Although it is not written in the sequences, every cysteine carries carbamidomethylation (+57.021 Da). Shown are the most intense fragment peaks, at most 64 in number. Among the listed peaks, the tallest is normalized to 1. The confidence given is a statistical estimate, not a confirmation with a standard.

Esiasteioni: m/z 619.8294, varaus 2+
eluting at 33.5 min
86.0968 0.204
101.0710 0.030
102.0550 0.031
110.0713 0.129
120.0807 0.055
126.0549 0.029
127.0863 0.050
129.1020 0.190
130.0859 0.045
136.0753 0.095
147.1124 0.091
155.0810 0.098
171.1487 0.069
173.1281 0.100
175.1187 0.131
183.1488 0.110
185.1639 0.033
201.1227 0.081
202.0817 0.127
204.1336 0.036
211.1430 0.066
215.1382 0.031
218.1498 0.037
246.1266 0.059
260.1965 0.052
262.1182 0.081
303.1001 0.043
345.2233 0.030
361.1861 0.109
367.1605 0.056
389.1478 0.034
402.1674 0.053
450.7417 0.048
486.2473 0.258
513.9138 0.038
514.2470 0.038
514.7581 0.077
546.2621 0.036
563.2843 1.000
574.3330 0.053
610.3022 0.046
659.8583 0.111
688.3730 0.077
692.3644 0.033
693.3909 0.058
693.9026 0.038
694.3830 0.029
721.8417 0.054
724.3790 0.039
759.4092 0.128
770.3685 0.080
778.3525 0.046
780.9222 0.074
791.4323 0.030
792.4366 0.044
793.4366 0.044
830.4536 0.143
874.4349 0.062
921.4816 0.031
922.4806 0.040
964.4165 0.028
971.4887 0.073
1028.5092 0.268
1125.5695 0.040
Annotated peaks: y1 +R (175.1187) | y3 +GI (345.2233) | y5 +TQ (574.3330) | y6 +N (688.3730) | y7 +A (759.4092) | y8 +D (874.4349) | y9 +P (971.4887) | y9++ (486.2473) | y10 +G (1028.5092) | y10++ (514.7581) | y11 +P (1125.5695) | y11++ (563.2843) | b2 +IP (211.1430) | a2 (183.1488) | internal-PG-CO (127.0863) | internal-PG (155.0810) | internal-PGPD (367.1605) | imm(L/I) (86.0968) | imm(Q) (101.0710)
Possible identities:
1) IPGPDANTQGIR | secure
Mods: none; Molecular formula: C52H87N17O18; Precursor error: +2.2 ppm; Explained intensity: 51%; Cleavages seen: 9 of 11; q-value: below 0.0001; Stretches of unproven order: T8-Q9, G10-I11

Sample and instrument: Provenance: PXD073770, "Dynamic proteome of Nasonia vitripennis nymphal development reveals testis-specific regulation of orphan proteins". The sample analysed here came from Nasonia vitripennis. The proteins had been digested by trypsin. Note that the instrument was Q Exactive HF.